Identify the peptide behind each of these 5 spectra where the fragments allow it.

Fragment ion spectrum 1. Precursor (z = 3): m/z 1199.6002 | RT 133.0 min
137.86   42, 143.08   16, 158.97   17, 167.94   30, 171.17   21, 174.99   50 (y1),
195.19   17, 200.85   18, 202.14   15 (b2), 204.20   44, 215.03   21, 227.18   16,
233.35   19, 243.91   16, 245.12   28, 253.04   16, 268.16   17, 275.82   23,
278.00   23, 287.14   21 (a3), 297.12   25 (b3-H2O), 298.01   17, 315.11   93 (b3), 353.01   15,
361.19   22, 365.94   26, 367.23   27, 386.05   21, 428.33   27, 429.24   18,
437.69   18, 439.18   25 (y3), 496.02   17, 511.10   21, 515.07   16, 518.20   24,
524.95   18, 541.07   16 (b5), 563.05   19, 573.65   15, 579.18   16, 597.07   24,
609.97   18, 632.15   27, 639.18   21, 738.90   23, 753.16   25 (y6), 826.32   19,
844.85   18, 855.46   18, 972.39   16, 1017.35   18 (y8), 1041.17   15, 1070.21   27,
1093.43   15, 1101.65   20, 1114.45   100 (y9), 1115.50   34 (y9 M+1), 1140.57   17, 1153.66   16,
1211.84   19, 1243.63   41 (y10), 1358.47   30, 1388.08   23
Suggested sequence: NSLLIAPM[Oxidation]PTASTAQILGNN[Deamidated]ESIEPYTSNIYTR 0.30 / NSLLIAPM[Oxidation]PTASTAQILGN[Deamidated]NESIEPYTSNIYTR 0.25 / NSLLIAPM[Oxidation]PTASTAQ[Deamidated]ILGNNESIEPYTSNIYTR 0.10
The site of the modification is ambiguous.

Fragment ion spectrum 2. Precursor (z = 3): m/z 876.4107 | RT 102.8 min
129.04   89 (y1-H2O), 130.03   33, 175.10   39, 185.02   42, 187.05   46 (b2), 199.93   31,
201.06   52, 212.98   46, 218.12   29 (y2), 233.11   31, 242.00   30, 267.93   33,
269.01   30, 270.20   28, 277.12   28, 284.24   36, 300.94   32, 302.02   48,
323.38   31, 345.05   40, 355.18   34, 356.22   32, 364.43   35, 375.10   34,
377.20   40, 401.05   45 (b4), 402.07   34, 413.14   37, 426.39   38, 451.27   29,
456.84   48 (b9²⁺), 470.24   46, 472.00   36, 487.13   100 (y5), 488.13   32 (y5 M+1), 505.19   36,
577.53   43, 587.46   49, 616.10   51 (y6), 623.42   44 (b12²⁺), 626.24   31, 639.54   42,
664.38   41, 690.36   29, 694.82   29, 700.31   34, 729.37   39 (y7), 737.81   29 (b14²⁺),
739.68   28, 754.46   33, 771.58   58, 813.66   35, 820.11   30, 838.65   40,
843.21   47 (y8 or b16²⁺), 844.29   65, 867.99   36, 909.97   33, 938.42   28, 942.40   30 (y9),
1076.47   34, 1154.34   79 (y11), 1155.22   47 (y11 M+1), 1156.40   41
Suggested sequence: ADVDVSGPK[Carbamyl]M[Oxidation]DAEVPDVNIEGPDAK 0.85
Monoisotopic mass: 2626.2068 Da
From protein: Neuroblast differentiation-associated protein AHNAK (AHNAK, Q09666)
Residues: 1409-1433
Order not shown by the fragments: A1-D2, V3-D4, V5-K9, M10-A12, E13-V14, P15-D16, V17-N18, G21-D23, A24-K25

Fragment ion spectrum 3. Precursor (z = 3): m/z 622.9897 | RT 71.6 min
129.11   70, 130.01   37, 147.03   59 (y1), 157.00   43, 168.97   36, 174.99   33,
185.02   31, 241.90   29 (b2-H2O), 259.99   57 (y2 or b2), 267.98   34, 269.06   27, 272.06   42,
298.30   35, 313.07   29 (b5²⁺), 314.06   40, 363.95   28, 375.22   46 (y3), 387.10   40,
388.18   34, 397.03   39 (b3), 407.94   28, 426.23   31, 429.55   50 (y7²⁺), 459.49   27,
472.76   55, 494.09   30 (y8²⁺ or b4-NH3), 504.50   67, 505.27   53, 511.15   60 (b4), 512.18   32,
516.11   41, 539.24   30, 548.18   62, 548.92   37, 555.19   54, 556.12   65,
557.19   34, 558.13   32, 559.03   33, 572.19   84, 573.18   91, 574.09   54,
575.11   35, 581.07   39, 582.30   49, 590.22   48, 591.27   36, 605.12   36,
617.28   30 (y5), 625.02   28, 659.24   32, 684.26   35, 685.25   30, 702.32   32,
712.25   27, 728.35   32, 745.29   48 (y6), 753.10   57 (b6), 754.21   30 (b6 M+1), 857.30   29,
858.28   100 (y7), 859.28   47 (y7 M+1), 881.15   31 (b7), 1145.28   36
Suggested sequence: MQHNLEQQIQAK[Carbamyl]DIK 0.80

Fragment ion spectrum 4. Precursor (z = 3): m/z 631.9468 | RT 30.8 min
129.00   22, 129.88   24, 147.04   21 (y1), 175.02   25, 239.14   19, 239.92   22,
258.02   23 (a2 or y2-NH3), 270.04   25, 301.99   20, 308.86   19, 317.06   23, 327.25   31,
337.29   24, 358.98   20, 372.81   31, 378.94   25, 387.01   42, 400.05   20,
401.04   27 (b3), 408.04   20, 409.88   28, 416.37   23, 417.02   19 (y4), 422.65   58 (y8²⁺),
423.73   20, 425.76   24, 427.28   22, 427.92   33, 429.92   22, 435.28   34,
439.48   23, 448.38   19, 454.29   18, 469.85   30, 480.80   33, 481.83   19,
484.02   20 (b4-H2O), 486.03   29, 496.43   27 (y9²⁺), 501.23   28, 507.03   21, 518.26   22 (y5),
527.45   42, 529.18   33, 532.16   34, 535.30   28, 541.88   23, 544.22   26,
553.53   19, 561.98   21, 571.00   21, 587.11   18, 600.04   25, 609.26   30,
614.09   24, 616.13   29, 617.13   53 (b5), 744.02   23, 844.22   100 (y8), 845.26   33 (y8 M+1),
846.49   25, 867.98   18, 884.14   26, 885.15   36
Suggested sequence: ERN[Deamidated]TDQASM[Oxidation]PDNTAAQK 0.40 / ER[Deamidated]NTDQASM[Oxidation]PDNTAAQK 0.40 / ERNTDQASM[Oxidation]PDN[Deamidated]TAAQK 0.05 / ERNTDQ[Deamidated]ASM[Oxidation]PDNTAAQK 0.05
The site of the modification is ambiguous.

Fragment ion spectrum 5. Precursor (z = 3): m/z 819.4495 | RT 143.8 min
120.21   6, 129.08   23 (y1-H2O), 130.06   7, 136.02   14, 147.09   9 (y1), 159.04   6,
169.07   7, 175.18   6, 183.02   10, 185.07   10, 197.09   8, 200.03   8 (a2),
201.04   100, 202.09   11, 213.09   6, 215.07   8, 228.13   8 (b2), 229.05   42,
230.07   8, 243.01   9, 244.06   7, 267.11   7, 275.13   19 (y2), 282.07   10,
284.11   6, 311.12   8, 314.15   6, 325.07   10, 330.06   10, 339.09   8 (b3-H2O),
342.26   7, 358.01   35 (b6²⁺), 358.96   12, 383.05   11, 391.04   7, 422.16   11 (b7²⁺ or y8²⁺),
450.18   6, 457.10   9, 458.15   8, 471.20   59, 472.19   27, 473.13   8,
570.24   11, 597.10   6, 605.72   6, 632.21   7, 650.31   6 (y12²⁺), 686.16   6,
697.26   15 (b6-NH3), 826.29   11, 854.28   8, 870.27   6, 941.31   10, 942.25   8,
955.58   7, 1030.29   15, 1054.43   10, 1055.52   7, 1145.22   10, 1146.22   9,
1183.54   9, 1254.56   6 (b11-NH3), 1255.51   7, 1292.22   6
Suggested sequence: NLETQKEIAEDELVAAEALLKK isolated at M+1 0.85
Monoisotopic mass: 2454.3217 Da
From protein: Laminin subunit alpha-2 (LAMA2, P24043)
Residues: 1732-1753
Order not shown by the fragments: N1-L2, E3-K6, E7-E10, D11-L20

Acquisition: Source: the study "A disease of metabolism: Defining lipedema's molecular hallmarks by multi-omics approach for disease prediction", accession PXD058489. The sample was obtained from Homo sapiens. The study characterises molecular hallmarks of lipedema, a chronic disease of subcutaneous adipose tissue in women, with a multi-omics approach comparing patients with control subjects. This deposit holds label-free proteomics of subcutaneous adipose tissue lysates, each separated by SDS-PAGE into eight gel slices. Adipose tissue lysate (80 µg) separated on 10% SDS-PAGE, lane cut into eight slices, in-gel trypsin digestion, C18 ZipTip desalting; label-free LC-MS/MS on Orbitrap Fusion Lumos. Proteolysis: trypsin. Which instrument? Orbitrap Fusion Lumos. MS2 resolution: low (0.5 m/z tolerance).